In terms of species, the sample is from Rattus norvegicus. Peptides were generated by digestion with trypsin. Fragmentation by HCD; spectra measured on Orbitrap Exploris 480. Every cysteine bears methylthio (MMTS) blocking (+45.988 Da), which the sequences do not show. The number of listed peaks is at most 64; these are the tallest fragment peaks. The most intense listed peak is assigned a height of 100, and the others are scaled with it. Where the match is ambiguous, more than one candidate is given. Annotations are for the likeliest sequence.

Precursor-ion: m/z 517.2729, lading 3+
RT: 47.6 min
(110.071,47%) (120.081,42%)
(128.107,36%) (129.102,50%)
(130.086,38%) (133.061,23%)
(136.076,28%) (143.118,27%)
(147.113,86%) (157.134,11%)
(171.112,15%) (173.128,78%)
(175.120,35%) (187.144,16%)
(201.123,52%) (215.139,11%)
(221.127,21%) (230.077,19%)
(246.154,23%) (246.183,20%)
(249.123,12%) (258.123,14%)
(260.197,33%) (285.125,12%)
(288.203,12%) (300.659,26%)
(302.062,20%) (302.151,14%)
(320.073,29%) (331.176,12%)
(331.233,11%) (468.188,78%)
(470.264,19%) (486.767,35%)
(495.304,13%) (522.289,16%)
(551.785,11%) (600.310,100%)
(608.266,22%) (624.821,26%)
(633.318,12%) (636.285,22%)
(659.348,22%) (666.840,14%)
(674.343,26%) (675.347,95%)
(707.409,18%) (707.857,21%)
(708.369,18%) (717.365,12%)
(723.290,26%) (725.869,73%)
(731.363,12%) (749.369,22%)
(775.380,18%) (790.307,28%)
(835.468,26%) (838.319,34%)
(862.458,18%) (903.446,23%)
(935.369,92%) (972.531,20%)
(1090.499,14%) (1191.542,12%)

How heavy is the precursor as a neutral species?
1548.797 Da, where the mass equals 3 times (m/z − 1.00728).

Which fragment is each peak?
675.347 is y11++, 147.113 is y1, 173.128 is a2, 725.869 is y12++, 201.123 is b2, 129.102 is y1-H2O, 110.071 is Imm-H, 120.081 is Imm-F, 130.086 is y1-NH3, 486.767 is y8++, 260.197 is y2, 136.076 is Imm-Y, 624.821 is y10++, 835.468 is y7, 972.531 is y8, 707.409 is y6, 331.233 is y3

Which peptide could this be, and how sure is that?
VTTFEHQYVNAIK
Confidence in the match: 99%

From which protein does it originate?
Guanine nucleotide-binding protein subunit alpha-11 (Gna11, Q9JID2), residues 121 to 133.

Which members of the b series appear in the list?
b2.

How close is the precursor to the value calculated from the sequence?
Error +2.1 ppm vs. calculated m/z 517.2718.